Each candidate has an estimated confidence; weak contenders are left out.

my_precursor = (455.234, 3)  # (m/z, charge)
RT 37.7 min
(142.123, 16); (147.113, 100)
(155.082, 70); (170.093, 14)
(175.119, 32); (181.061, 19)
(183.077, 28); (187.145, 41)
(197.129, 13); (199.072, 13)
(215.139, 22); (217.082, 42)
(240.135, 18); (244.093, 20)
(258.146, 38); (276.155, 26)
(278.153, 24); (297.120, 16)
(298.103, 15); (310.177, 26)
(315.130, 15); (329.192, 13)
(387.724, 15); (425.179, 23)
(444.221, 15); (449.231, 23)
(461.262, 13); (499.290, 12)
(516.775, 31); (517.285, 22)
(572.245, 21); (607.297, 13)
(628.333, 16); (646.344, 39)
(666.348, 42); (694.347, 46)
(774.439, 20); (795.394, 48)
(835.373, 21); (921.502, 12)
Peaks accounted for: y1 = 147.113, b2-NH3 = 183.077, internal-DQ = 244.093, y2-H2O = 258.146, y2 = 276.155, b3-H2O = 297.120, b3-NH3 = 298.103, b3 = 315.130, y6²⁺ = 387.724, b4-H2O = 425.179, precursor-H2O³⁺ = 449.231, y7²⁺ = 461.262, y4-H2O = 499.290, y8-NH3²⁺ = 516.775, b5-H2O = 572.245, y5-H2O = 628.333, y5 = 646.344, y6 = 774.439, y7 = 921.502
Peptide: QADQFKEQIEK
Estimated probability: 0.99
Modifications: none
Elemental formula: C59H94N16O21
Calculated monoisotopic mass: 1362.6779 Da
Share of listed intensity explained: 46%
Backbone bonds with an ion: 6 of 10
Observed mass: 1362.680 Da
Order not shown by the fragments: Q1-D3, E7-I9

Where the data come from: The sample derives from Bombyx mori. Experimental condition: material: whole animal; time: pupa, day 3 post-pupation; stage: pupa. For digestion, trypsin was used. Spectra from Orbitrap Exploris 480, fragmentation method HCD.